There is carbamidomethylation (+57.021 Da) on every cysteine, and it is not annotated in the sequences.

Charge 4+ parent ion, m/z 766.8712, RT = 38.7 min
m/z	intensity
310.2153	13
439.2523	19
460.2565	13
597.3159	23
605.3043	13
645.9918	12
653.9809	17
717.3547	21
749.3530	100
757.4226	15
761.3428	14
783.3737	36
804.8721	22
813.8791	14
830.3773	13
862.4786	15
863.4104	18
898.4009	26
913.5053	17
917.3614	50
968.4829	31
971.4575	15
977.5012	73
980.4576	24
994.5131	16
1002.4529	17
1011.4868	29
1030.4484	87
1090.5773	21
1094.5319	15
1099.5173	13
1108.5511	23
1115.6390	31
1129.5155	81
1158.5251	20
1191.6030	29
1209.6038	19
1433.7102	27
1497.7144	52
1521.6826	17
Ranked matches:
- YAAISQDSGLVPIVEPEIM[Oxidation]LDGEHGIDR and an aluminium ion in place of three protons (+23.958 Da), position not fixed by the fragments (40%)
Measured neutral mass: 3063.456 Da
Fragment ions: y4 460.2565, y5 +H 597.3159, y7 +GE 783.3737, y8 +D 898.4009, y9 +L 1011.4868, y10 +M[Oxidation] 1158.5251, y13 +PEI 1497.7144, y13²⁺ 749.3530, y14²⁺ +E 813.8791, y15²⁺ +V 863.4104, y17²⁺ +PI 968.4829, y17³⁺ 645.9918, b9 917.3614, b10 +L 1030.4484, b11 +V 1129.5155, y10-CH4SO 1094.5319, y13-CH4SO 1433.7102, y13-CH4SO²⁺ 717.3547, y14-H2O²⁺ 804.8721, a10 1002.4529, int LVP 310.2153

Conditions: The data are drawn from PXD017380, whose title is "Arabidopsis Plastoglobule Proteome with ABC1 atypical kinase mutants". Species of origin: Arabidopsis thaliana. Sample details: strain: Col-0; time: 2.5 weeks growth; medium: soil, 16 hour photoperiod. Protease used: trypsin. Instrument | Q Exactive.